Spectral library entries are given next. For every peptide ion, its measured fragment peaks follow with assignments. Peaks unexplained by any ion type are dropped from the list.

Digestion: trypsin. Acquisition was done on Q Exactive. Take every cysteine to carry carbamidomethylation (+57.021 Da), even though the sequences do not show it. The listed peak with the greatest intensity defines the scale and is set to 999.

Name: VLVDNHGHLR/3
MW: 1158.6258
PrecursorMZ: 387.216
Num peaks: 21
110.072 271 immonium H
112.087 44 immonium R-NH3
175.119 612 y1
185.165 999 a2
213.160 271 b2
252.111 64 int NH
288.204 205 y2
310.176 286 y5²⁺
358.682 40 y6-NH3²⁺
367.196 216 y6²⁺
416.200 199 y7-NH3²⁺
424.709 276 y7²⁺
425.264 98 y3
465.243 70 y8-H2O²⁺
465.730 120 y8-NH3²⁺
474.244 432 y8²⁺
482.284 579 y4
530.785 89 y9²⁺
619.343 189 y5
733.383 151 y6
848.411 263 y7
Match confidence: confident

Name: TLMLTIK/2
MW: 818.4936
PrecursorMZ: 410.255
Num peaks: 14
104.053 43 immonium M
129.102 193 y1-H2O
147.113 75 y1
187.144 999 a2
215.139 197 b2
217.137 242 int LM-CO
245.132 138 int LM
260.196 86 y2
328.169 75 b3-H2O
346.179 89 b3
361.244 171 y3
474.329 69 y4
605.370 402 y5
718.459 56 y6
Match confidence: confident